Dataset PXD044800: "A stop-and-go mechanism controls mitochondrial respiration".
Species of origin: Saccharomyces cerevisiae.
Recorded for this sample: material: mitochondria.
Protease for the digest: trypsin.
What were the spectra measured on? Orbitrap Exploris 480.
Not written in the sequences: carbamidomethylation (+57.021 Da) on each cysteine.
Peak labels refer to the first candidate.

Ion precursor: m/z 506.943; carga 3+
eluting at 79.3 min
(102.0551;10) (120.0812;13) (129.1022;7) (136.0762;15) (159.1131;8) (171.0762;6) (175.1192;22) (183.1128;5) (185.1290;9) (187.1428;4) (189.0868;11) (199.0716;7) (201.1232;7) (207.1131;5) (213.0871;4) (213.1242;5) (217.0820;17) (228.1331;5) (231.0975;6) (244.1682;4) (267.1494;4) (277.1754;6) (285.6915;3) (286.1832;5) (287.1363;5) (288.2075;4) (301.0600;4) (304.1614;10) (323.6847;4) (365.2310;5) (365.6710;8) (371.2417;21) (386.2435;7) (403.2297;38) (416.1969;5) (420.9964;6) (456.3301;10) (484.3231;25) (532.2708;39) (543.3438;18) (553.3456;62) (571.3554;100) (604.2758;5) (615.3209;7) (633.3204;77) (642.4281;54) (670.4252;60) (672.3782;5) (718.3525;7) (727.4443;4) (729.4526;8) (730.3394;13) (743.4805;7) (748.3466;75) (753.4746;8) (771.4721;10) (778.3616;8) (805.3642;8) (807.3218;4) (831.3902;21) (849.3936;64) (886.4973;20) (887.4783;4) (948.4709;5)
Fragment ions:
Imm-E 102.0551
y1 175.1192
int IS-H2O 183.1128
int TD-CO 189.0868
int TD-H2O 199.0716
int IS 201.1232
int TE-H2O 213.0871
int TD 217.0820
int TE 231.0975
b5-H2O^2 277.1754
b5^2 286.1832
y2-NH3 287.1363
y2 304.1614
y6-H2O^2 365.6710
b3 371.2417
b7^2 386.2435
y3 403.2297
y7-H2O^2 416.1969
a4 456.3301
b4 484.3231
y4 532.2708
b5-H2O 553.3456
b5 571.3554
y5 633.3204
a6 642.4281
b6 670.4252
y6-H2O 730.3394
a7 743.4805
y6 748.3466
b7 771.4721
y7-H2O 831.3902
y7 849.3936
b8 886.4973
y8 948.4709
Shortlist:
1) RLTISVTDTEVER | 0.99
Elemental formula: C63H111N19O24 | Monoisotopic mass: 1517.8049 Da | Matched intensity: 81% | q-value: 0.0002 | Protein match: Cytochrome b-c1 complex subunit 1, mitochondrial (COR1, P07256) | Neutral mass: 1517.807 Da | Cleavage: one end was not made by the enzyme | Stretches of unproven order: R1-T3